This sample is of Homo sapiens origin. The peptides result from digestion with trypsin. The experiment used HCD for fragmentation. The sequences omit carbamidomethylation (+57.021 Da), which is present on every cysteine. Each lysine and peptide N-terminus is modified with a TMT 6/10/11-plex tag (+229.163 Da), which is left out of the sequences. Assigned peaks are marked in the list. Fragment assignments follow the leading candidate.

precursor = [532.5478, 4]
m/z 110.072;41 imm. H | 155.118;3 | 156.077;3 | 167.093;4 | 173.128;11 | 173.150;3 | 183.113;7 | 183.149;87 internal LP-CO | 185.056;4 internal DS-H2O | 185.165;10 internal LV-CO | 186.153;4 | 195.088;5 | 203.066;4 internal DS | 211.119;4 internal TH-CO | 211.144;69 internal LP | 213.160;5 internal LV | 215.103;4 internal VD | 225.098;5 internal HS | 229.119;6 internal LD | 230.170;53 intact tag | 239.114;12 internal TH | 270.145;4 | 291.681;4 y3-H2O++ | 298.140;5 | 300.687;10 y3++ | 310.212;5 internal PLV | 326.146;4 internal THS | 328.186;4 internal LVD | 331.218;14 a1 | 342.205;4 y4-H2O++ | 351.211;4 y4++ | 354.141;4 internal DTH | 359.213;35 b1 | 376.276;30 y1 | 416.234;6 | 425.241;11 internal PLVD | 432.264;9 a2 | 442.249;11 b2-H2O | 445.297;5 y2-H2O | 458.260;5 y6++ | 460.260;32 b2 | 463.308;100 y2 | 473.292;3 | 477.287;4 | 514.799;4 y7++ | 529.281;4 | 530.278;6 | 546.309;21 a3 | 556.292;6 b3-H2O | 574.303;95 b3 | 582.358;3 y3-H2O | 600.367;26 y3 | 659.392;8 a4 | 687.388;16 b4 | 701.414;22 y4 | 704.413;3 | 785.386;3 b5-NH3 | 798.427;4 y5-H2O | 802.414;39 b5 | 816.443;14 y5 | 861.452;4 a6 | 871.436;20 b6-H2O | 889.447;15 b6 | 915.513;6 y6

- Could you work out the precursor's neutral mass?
  Multiplying (m/z − 1.00728) by 4 gives a neutral mass of 2126.162 Da.

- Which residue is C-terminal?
  Lysine [K].

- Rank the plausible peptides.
  * ETNLDSLPLVDTHSK, 0.99

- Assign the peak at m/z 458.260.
  The peak at m/z 458.260 comes from y6++, that is, the last 6 residues (VDTHSK), charge 2+.

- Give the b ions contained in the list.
  b1, b2, b3, b4, b5 and b6.